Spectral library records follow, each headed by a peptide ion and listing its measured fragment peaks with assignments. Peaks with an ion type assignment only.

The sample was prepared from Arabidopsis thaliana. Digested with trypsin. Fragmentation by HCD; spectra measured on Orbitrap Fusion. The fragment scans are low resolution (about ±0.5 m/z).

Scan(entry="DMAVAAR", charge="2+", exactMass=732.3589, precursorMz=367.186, mass_to_charge=np.array([219.1, 229.1, 246.1, 247.0, 300.2, 317.3, 416.3, 487.4, 488.5, 601.3, 618.4]), h=np.array([86, 24, 9, 31, 15, 33, 53, 100, 28, 3, 10]), assignment=["a2", "b2-H2O or y2-NH3", "y2", "b2", "b3-H2O or y3-NH3", "y3", "y4", "y5", "y5 M+1", "y6-NH3", "y6"])
Estimated confidence: almost certain, 99%

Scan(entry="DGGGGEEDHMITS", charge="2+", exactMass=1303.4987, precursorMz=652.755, mass_to_charge=np.array([207.1, 230.1, 269.1, 287.2, 344.2, 455.3, 699.4, 832.6, 836.4, 837.4, 854.5, 855.4, 985.5, 986.6, 1018.6, 1075.7, 1080.5, 1098.6, 1099.6]), h=np.array([90, 36, 17, 16, 11, 23, 26, 12, 16, 11, 62, 18, 100, 42, 14, 15, 15, 58, 26]), assignment=["y2", "b3", "b4-H2O", "b4", "b5", "b6-H2O", "b8-H2O", "y7", "b9-H2O", "b9-H2O M+1", "b9", "b9 M+1", "b10", "b10 M+1", "y9", "y10", "b11-H2O", "b11", "b11 M+1"])
Estimated confidence: almost certain, 98%

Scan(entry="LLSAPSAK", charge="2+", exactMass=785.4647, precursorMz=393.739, mass_to_charge=np.array([218.1, 227.2, 296.3, 305.2, 314.3, 402.3, 403.2, 455.3, 473.3, 560.4, 561.3, 673.5]), h=np.array([18, 16, 2, 14, 3, 100, 35, 3, 14, 89, 38, 29]), assignment=["y2", "b2", "b3-H2O", "y3", "b3", "y4", "y4 M+1", "y5-H2O", "y5", "y6", "y6 M+1", "y7"])
Estimated confidence: almost certain, 99%